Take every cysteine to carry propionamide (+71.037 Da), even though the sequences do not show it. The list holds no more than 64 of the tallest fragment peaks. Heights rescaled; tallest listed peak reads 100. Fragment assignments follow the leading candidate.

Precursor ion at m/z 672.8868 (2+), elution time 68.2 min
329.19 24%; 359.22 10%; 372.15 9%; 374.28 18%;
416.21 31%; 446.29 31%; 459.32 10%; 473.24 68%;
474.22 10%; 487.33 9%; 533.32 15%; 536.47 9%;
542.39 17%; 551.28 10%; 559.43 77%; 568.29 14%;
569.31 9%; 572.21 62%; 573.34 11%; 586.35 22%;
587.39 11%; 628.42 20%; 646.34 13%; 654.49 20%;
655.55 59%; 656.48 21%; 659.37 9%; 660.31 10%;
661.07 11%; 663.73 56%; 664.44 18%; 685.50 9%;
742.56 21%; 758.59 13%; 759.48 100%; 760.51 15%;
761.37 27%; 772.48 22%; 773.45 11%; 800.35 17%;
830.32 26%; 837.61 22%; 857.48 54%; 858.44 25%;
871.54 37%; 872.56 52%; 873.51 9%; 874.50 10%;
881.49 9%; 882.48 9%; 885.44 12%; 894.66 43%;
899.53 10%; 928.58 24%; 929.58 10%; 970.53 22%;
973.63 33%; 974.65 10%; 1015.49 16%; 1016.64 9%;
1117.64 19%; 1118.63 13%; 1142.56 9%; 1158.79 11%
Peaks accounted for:
- y3, 359.22
- b3, 372.15
- y4, 446.29
- b4, 473.24
- b4 13C, 474.22
- y9++, 487.33
- y5-NH3 or y10-H2O++, 542.39
- y5, 559.43
- b5-H2O, 568.29
- b5, 586.35
- b5 13C, 587.39
- y6-H2O, 654.49
- precursor-H2O++, 663.73
- y7, 759.48
- y7 13C, 760.51
- y8, 872.56
- y8 13C, 873.51
- b8-H2O, 881.49
- b8, 899.53
- y9, 973.63
- y9 13C, 974.65
- y11, 1158.79
Best hit: WGQTLSLLSALR [99%]
Formula: C61H101N17O17 | Calculated monoisotopic mass: 1343.7561 Da | Mass error: +2.2 ppm | Bonds covered: 7 of 11 | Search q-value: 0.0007 | Measured neutral mass: 1343.759 Da

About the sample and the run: Sample conditions: run type: fraction series; organism: Methanosaeta and Candidatus Velamenicoccus archaeovorus (enrichment culture); material: cells; medium: methanogenic medium with limonene as carbon source; extract: 10 000 S pellet (10kS cells); fraction: gel slice 02. enzyme=trypsin. Tandem mass spectra were obtained on LTQ Orbitrap Velos by means of CID fragmentation. MS2 resolution: low (0.5 m/z tolerance).